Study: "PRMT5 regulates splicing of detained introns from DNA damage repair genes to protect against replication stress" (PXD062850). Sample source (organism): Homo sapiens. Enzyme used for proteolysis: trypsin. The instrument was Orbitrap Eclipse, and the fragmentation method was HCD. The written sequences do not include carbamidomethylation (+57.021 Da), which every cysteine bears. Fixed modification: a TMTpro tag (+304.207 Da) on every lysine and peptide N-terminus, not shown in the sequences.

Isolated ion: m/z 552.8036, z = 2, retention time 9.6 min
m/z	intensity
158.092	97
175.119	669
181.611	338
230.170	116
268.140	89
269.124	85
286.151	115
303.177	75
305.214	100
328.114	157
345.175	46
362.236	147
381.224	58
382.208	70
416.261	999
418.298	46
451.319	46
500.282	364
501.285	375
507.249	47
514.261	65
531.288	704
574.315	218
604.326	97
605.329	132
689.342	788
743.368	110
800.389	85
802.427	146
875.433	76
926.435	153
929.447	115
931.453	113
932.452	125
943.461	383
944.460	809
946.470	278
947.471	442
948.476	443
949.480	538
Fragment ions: y1 +R 175.12 | y2 +Q 303.18 | y3 +L 416.26 | y4 +D 531.29 | y6 +PD 743.37 | b1 +G 362.24 | b3 +PD 574.32 | b4 +D 689.34 | b5 +L 802.43 | y1-NH3 158.09 | y2-NH3 286.15 | y4-NH3 514.26 | internal-PDD 328.11 | whole tag 305.21
Possible peptides:
1. GPDDLQR	very strong, 99%
Error: +2.8 ppm | Explained intensity: 45% | Bond coverage: 5 of 6 | Taxon: Homo sapiens